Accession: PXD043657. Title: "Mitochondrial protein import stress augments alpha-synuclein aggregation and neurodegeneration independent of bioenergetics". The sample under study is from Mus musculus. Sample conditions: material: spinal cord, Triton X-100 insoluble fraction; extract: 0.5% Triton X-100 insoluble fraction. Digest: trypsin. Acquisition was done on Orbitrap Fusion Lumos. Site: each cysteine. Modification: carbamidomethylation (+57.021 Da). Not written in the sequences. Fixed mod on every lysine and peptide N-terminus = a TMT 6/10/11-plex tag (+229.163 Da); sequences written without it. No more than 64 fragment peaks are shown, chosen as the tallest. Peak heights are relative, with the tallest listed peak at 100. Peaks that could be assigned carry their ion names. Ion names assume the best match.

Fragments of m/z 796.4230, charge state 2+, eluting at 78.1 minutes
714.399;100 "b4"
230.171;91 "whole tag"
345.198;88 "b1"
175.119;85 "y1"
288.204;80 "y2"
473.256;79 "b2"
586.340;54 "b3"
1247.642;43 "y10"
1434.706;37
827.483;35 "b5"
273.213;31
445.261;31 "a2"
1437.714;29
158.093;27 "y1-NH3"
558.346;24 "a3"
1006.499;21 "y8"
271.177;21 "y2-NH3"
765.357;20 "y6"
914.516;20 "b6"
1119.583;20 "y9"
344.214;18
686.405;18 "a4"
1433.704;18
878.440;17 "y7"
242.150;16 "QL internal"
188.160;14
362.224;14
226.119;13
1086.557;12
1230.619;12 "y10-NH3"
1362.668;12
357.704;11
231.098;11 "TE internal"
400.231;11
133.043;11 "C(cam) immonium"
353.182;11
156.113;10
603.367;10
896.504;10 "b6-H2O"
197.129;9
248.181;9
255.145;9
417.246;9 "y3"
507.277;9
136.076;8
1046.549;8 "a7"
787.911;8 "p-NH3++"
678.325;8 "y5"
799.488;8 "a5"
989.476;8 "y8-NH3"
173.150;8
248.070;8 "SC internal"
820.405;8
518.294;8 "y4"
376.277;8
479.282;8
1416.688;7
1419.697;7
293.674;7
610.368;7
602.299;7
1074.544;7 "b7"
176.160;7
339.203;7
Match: DQLQLSCTELR 0.99
Molecular formula: C63[13C]4H115N18[15N]O23S
Matched intensity: 73%
Bonds covered: 10 of 10
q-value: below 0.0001
Protein's organism: Mus musculus
Observed mass: 1590.831 Da
Order not shown by the fragments: none